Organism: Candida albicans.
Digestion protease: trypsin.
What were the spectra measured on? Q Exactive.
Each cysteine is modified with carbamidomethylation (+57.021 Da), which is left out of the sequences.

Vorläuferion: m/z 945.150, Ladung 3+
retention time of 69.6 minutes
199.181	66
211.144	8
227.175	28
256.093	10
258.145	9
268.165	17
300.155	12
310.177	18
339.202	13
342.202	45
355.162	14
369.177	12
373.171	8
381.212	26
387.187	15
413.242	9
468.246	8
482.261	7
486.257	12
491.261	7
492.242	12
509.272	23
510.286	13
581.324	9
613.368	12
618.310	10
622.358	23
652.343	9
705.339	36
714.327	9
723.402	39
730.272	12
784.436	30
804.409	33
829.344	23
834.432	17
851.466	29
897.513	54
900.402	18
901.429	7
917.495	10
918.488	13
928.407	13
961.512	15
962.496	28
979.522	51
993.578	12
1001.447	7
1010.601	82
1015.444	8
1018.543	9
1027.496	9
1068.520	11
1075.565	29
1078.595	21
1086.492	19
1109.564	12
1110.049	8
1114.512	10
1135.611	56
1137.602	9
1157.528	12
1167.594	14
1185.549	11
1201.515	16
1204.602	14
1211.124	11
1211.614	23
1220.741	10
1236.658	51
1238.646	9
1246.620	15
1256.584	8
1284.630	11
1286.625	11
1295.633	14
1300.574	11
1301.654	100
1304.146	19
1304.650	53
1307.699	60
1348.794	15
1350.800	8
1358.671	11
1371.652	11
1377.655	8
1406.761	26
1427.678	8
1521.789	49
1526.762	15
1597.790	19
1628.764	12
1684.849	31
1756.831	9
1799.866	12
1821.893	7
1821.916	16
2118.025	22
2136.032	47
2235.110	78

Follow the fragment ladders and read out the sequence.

Neutral mass 2832.428 Da (precursor m/z 945.150, 3+).

y series, reading in from the C-terminus, initial value water plus a proton (19.018):
y2 310.177: +291.159 = possibly K + Y
y3 381.212: +71.035 = A
y4 509.272: +128.060 = Q
y5 622.358: +113.086 = L/I
y6 723.402: +101.044 = T
y7 851.466: +128.064 = Q
y8 979.522: +128.056 = Q
y9 1078.595: +99.073 = V
y10 1135.611: +57.016 = G
y11 1236.658: +101.047 = T
y12 1307.699: +71.041 = A
y13 1406.761: +99.062 = V
y14 1521.789: +115.028 = D
y15 1684.849: +163.060 = Y
y16 1821.916: +137.067 = H
y(n) 2136.032: +314.116 = a gap of unknown composition
y(n) 2235.110: +99.078 = V
Delta mass, final y ion to intact peptide (MH+): 598.33 = a gap of unknown composition

b series, read from the N-terminus, beginning at a proton (1.007):
b2 227.175: +226.168 = perhaps L/I + L/I
b3 342.202: +115.027 = D
b4 413.242: +71.040 = A
b(n) 1427.678: +1014.436 = a gap of unknown composition
b(n) 1526.762: +99.084 = V
b(n) 1597.790: +71.028 = A

b 413.242 plus y 2235.110 differs from the neutral mass plus two protons by 186.09 = possibly W, or S + V

From these steps alone: <gap 226.168>DA<gap 186.09>V<gap 314.116>HYDVATGVQQTLQA<gap 291.159>. I and L are not distinguished.

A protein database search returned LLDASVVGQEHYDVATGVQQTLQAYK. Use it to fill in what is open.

The gap of 226.168 is LL, calculated 226.168.
The gap of 186.09 is SV, calculated 186.100.
The gap of 314.116 is GQE, calculated 314.123.
The gap of 291.159 is YK, calculated 291.158.
The whole peptide comes to 2832.429 Da, against 2832.428 measured.

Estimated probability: 99%
Annotated peaks: 199.181 (a2), 227.175 (b2), 258.145 (int. ASV), 300.155 (int. LDA), 310.177 (y2), 342.202 (b3), 373.171 (int. DASV), 381.212 (y3), 387.187 (int. LDAS), 413.242 (b4), 482.261 (b5-H2O), 491.261 (y4-H2O), 492.242 (y4-NH3), 509.272 (y4), 581.324 (b6-H2O), 622.358 (y5), 705.339 (b13-H2O 2+), 723.402 (y6), 834.432 (y7-NH3), 851.466 (y7), 961.512 (y8-H2O), 962.496 (y8-NH3), 979.522 (y8), 1068.520 (y19 2+), 1078.595 (y9), 1135.611 (y10), 1167.594 (y21 2+), 1211.124 (y22 2+), 1236.658 (y11), 1246.620 (y23 2+), 1295.633 (b12-NH3), 1304.146 (y24 2+), 1304.650 (y24 2+ isotope), 1307.699 (y12), 1406.761 (y13), 1427.678 (b13), 1521.789 (y14), 1526.762 (b14), 1597.790 (b15), 1684.849 (y15), 1821.916 (y16), 2118.025 (y19-H2O), 2136.032 (y19), 2235.110 (y20)